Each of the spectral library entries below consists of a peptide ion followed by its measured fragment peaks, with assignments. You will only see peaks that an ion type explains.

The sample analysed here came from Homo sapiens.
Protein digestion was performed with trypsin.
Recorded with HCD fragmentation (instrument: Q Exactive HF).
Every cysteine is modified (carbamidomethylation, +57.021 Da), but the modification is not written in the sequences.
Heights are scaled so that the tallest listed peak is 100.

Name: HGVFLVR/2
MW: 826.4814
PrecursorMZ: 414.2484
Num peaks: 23
110.072 100 immonium H
112.087 3 immonium R-NH3
120.081 14 immonium F
158.092 4 y1-NH3
167.093 6 a2
175.119 31 y1
195.088 27 b2
257.159 3 y2-NH3
274.187 3 y2
276.145 6 b3-H2O
294.156 6 b3
304.166 7 internal GVF
370.244 2 y3-NH3
387.267 2 y3
405.240 5 precursor-H2O(2+)
417.247 4 internal GVFL
441.221 4 b4
517.312 2 y4-NH3
526.311 2 a5
534.343 13 y4
554.311 7 b5
633.408 18 y5
690.430 74 y6
Est. probability: 0.99

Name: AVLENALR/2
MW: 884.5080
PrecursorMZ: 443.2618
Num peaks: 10
102.056 9 immonium E
143.118 89 a2
158.093 5 y1-NH3
171.113 57 b2
175.119 32 y1
288.203 5 y2
359.241 16 y3
473.284 39 y4
602.326 53 y5
715.411 100 y6
Est. probability: 0.99

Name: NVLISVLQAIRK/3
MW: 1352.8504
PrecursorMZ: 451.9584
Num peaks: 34
129.102 7 y1-H2O
147.113 5 y1
159.113 9 internal SV-CO
169.098 22 internal SV-H2O
173.129 3 internal IS-CO
185.165 7 internal VL-CO
186.124 100 a2
187.107 7 internal SV
199.181 46 internal LI-CO
201.123 7 internal IS
213.160 6 internal VL
214.119 25 b2
227.175 16 internal LI
282.181 8 internal ISV-H2O
296.198 8 internal LIS-H2O
300.192 6 internal ISV
303.212 4 y2
314.207 7 internal LIS
327.203 7 b3
364.742 11 y6(2+)
413.276 4 internal VLIS
414.278 8 y7(2+)
416.297 4 y3
457.793 29 y8(2+)
487.339 20 y4
514.335 19 y9(2+)
570.875 13 y10(2+)
598.368 5 y5-NH3
615.393 36 y5
728.477 32 y6
827.547 10 y7
897.554 4 y8-NH3
914.579 62 y8
1027.671 4 y9
Est. probability: 0.99

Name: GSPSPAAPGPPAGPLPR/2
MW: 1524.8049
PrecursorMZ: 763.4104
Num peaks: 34
141.103 2 internal PA-CO
157.097 3 internal SP-CO
169.097 8 internal PA
175.119 6 y1
185.093 9 internal SP
224.103 3 b3-H2O
240.135 17 internal PAA
242.113 3 b3
272.171 3 y2
297.155 2 internal AAPG
327.165 2 internal SPAA
329.145 5 b4
353.182 6 internal PSPA
402.740 7 y8(2+)
424.220 7 internal PSPAA
426.196 2 b5
479.229 2 b6-H2O
479.778 11 y10(2+)
515.296 9 y11(2+)
539.332 3 y5
540.276 2 a7
550.265 8 b7-H2O
568.272 11 b7
599.344 10 y13(2+)
691.381 4 y15(2+)
691.887 5 y15(2+) iso1
707.426 2 y7
804.467 7 y8
861.498 6 y9
958.548 100 y10
1029.593 8 y11
1100.620 5 y12
1197.677 18 y13
1284.703 4 y14
Est. probability: 0.99